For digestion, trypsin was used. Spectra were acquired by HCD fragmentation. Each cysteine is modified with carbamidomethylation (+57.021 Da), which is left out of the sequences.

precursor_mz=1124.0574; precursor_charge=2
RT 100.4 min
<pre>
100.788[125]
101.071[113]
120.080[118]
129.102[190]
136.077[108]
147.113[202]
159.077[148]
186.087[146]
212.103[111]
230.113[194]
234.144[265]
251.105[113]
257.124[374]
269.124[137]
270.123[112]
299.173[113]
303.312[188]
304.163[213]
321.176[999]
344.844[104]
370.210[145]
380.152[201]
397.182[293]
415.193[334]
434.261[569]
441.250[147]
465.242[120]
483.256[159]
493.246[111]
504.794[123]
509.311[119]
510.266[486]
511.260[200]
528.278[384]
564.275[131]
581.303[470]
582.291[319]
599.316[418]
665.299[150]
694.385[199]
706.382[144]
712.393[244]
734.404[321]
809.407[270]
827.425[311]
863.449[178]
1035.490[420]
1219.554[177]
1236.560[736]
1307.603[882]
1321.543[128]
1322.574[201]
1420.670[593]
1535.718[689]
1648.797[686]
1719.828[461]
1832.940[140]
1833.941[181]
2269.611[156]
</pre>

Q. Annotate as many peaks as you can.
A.
y1 +K: 147.11
y2 +S: 234.14
y3 +S: 321.18
y4 +I: 434.26
y7 +SNV: 734.40
y8 +E: 863.45
y10 +GD: 1035.49
y12 +NS: 1236.56
y13 +A: 1307.60
y14 +L: 1420.67
y15 +D: 1535.72
y16 +L: 1648.80
y17 +A: 1719.83
y18 +L: 1832.94
b2 +SA: 159.08
b3 +A: 230.11
b5 +GQ: 415.19
b6 +L: 528.28
b7 +A: 599.32
b8 +L: 712.39
b9 +D: 827.43
y1-H2O: 129.10
y12-NH3: 1219.55
b3-H2O: 212.10
b4-H2O: 269.12
b5-H2O: 397.18
b6-H2O: 510.27
b7-H2O: 581.30
b7-NH3: 582.29
b8-H2O: 694.39
b9-H2O: 809.41
int. GQ: 186.09
int. AGQ: 257.12
int. GQL: 299.17
int. AGQL: 370.21
immonium Q: 101.07
y18 M+1: 1833.94

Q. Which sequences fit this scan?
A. SAAGQLALDLANSGDESNVISSK
Certainty: 0.99
Other candidates: none

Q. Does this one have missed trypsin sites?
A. It has none.